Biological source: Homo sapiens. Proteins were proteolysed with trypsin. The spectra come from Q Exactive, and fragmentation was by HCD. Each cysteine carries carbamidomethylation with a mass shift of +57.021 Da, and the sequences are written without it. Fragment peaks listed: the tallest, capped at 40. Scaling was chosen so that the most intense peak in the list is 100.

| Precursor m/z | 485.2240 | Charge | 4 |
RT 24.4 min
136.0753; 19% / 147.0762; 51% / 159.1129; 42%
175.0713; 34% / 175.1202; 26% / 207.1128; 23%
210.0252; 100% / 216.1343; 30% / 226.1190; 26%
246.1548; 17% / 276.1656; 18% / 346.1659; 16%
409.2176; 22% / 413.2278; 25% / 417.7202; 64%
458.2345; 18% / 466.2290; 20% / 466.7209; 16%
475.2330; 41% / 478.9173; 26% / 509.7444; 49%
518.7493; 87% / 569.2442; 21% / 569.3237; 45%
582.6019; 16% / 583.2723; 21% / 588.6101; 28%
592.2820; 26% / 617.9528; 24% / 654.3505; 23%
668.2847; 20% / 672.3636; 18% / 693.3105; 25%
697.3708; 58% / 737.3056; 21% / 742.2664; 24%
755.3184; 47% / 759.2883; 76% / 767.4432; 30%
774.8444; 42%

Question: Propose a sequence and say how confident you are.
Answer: SSSKYDSFSN(deam)HQGVHTR (0.98)

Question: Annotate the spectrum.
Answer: imm Y (136.0753), a2 (147.0762), b2 (175.0713), y1 (175.1202), y3 2+ (207.1128), internal-SK (216.1343), y2 (276.1656), y9 3+ (346.1659), y3 (413.2278), y7 2+ (417.7202), y8-H2O 2+ (466.2290), y8-NH3 2+ (466.7209), y8 2+ (475.2330), y9-H2O 2+ (509.7444), y9 2+ (518.7493), y5 (569.3237), y10-H2O 2+ (583.2723), y15 3+ (588.6101), y10 2+ (592.2820), b6 (668.2847), y12 2+ (693.3105), y6 (697.3708), b7-H2O (737.3056), b7 (755.3184), y13 2+ (774.8444)

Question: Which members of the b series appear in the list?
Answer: b2, b6 and b7.

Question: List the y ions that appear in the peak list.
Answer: y1, y2, y3, y5, y6, y7, y8, y9, y10, y12, y13 and y15.

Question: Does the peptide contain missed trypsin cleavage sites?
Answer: The peptide has 1, after K4.

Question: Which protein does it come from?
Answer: Zinc finger protein 552 (ZNF552, Q9H707), residues 248 to 264.